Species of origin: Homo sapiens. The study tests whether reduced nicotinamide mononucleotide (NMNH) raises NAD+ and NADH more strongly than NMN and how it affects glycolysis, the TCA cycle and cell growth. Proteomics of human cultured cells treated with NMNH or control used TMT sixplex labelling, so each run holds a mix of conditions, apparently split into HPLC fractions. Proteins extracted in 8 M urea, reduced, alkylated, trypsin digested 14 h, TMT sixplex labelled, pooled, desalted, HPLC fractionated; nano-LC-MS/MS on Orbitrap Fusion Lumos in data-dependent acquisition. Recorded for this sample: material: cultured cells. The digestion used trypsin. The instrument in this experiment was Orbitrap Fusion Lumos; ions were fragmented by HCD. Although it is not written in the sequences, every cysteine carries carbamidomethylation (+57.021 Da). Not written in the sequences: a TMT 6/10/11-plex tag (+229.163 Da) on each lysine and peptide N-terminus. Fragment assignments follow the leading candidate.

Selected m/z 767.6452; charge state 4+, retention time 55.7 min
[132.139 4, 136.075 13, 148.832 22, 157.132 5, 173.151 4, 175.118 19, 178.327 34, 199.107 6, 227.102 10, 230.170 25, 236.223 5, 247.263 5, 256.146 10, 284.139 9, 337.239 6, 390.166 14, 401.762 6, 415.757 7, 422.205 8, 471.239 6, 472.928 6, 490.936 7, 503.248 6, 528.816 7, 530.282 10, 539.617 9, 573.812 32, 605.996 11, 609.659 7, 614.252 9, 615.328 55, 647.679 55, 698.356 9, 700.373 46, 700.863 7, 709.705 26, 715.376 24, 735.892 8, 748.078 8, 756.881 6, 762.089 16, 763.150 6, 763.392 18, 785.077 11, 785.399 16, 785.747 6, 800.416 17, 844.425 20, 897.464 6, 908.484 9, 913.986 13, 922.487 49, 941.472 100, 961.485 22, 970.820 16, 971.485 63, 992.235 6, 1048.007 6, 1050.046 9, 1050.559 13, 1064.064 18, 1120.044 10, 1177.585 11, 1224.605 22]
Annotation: 175.118 -> y1 | 715.376 -> y5 | 844.425 -> y6 | 941.472 -> y7 | 471.239 -> y7^2 | 1224.605 -> y9 | 961.485 -> y16^2 | 415.757 -> b3^2 | 573.812 -> b7^2 | 472.928 -> b10^3 | 539.617 -> b12^3 | 922.487 -> b14^2 | 615.328 -> b14^3 | 647.679 -> b15^3 | 1064.064 -> b16^2 | 709.705 -> b16^3 | 785.077 -> b18^3 | 422.205 -> y3-17 | 698.356 -> y5-17 | 700.373 -> b10-17^2 | 735.892 -> b11-17^2 | 800.416 -> b12-17^2 | 913.986 -> b14-17^2 | 763.150 -> prec-18^4 | 763.392 -> prec-17^4 | 199.107 -> int. PE-28 | 227.102 -> int. PE | 256.146 -> int. PW-28 | 284.139 -> int. PW | 390.166 -> int. PEY | 503.248 -> int. PEYI | 136.075 -> immonium Y | 230.170 -> tag ion
Call: NKEGSGDGGRAELNPWPEYIYTR
Estimated confidence: 0.90
Lower-ranked matches: n/a
Mods: only the fixed ones
Formula: C130[13C]8H209N35[15N]2O42
Calculated monoisotopic mass: 3066.5565 Da
Precursor mass error: -1.6 ppm
Explained intensity: 66%
Bonds covered: 10 of 22
Protein: Threonine--tRNA ligase 1, cytoplasmic (TARS1, P26639)
Species: Homo sapiens
Order not shown by the fragments: N1-E3, G4-D7, G8-R10, A11-E12, L13-N14, Y19-T22